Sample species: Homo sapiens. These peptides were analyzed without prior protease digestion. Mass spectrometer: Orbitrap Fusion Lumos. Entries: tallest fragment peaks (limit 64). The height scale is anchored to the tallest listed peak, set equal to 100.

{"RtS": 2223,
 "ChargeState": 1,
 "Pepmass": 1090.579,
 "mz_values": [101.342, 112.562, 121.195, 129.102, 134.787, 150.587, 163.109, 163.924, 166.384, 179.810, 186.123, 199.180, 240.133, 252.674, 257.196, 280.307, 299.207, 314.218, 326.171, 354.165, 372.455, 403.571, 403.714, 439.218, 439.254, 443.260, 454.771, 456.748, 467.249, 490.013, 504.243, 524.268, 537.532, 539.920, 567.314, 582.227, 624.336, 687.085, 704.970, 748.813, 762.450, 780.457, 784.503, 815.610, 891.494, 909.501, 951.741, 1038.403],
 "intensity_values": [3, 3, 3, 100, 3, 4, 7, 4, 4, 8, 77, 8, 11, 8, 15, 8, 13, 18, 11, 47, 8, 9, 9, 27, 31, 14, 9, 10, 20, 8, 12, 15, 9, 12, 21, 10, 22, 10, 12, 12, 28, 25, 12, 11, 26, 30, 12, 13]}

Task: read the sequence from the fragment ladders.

The precursor ion at m/z 1090.579 carries charge 1+, so its neutral mass is 1089.572 Da.

y series from the C-terminal end, starting value H2O + H+ (19.018):
y? 439.218: +420.200 = a gap, not read here
y? 567.314: +128.096 = K
y? 624.336: +57.022 = G
Subtract the last y ion from the whole peptide (MH+): 466.24 = a gap, not read here

b series read N-terminus first; origin at a proton (1.007):
b? 354.165: +353.158 = a gap, not read here
b? 467.249: +113.084 = L/I
b? 524.268: +57.019 = G
b? 780.457: +256.189 = tentatively K + K
b? 909.501: +129.044 = E
Step from the last b ion to MH+ less water: 163.07 = Y

The complement of y 439.218 lies 128.09 from b 780.457: K

That gives <gap 353.158>LGKKEY; these steps do not settle the rest. L is written for L/I.

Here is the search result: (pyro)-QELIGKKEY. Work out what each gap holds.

The gap of 353.158 is (pyro)-QEL, calculated 353.159.
Peptide mass: 1089.571 Da (calculated).

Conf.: 99%
Matched peaks:
439.22: y3 +KEY
567.31: y4 +K
624.34: y5 +G
354.17: b3 +(pyro)-QEL
467.25: b4 +I
524.27: b5 +G
780.46: b7 +KK
909.50: b8 +E
762.45: b7-H2O
891.49: b8-H2O
326.17: a3
439.25: a4
299.21: int IGK
314.22: int GKK
443.26: int GKKE